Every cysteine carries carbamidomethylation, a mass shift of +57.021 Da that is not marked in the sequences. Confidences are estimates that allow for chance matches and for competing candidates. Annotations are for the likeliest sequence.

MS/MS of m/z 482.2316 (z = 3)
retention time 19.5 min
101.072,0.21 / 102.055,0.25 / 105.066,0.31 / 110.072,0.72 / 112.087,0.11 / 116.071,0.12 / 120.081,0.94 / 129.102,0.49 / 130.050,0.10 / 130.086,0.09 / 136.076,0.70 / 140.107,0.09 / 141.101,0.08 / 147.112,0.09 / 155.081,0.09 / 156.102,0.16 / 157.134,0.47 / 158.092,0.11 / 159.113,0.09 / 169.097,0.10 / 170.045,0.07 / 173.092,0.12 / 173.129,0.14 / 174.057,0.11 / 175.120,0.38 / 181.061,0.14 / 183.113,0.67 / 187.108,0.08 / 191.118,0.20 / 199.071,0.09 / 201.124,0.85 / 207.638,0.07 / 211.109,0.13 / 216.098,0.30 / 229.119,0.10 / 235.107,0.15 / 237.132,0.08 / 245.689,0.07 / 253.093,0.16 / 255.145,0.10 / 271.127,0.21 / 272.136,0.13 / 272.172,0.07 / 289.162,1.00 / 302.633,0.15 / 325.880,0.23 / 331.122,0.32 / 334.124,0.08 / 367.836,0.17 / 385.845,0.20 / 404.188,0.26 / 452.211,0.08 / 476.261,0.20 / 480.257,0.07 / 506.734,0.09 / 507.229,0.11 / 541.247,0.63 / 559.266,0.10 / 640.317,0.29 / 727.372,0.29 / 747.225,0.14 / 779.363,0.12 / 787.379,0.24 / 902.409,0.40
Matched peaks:
289.162,y2
120.081,Imm-F
201.124,a2
110.072,Imm-H
541.247,y4
902.409,y7
175.120,y1
331.122,internal SQD
216.098,internal SQ
640.317,y5
404.188,y3
102.055,a1
787.379,y6
101.072,Imm-Q
271.127,y4 2+
253.093,internal HD
211.109,b2-H2O
272.136,y2-NH3
507.229,y8-NH3 2+
158.092,y1-NH3
112.087,Imm-R-NH3
169.097,internal VS-H2O
229.119,b2
506.734,y8-H2O 2+
159.113,internal VS-CO
187.108,internal VS
237.132,internal VH
Potential peptides: {"EVVSQDFVHDNR": 0.99}
Formula: C61H93N19O22
Calculated monoisotopic mass: 1443.6743 Da
Error: -0.9 ppm
Cleavages seen: 8 of 11
Organism: Plasmodium falciparum

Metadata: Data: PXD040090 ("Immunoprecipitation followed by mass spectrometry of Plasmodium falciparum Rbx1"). Sample source (organism): Plasmodium falciparum 3D7. Conditions of this sample: treatment: Myc-Trap immunoprecipitation; extract: anti-Myc immunoprecipitate eluate. Digest: trypsin. How were the spectra acquired? On Q Exactive HF, using HCD.